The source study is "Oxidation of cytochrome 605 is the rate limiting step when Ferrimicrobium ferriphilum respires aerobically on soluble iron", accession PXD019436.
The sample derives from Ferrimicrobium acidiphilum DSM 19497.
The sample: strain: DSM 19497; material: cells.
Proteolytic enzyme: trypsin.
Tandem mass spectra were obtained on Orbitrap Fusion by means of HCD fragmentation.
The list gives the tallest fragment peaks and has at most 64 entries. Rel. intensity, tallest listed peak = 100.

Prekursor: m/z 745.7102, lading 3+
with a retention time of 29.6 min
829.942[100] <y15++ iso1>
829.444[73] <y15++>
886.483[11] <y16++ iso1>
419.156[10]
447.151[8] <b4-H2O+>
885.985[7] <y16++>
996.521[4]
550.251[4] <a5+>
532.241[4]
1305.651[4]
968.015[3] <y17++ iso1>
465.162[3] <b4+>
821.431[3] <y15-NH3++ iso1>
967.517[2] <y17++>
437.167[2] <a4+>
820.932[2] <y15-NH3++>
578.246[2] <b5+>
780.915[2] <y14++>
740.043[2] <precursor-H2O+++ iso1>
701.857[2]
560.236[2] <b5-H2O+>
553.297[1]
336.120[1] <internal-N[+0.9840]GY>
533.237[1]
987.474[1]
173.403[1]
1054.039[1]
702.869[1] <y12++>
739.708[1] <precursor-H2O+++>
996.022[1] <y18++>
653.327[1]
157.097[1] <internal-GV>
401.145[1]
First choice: Q[+0.9840]N[+0.9840]GYIPGVRPGQATQQYLSR (0.70) / anything else (0.30)
Neutral mass: 2234.109 Da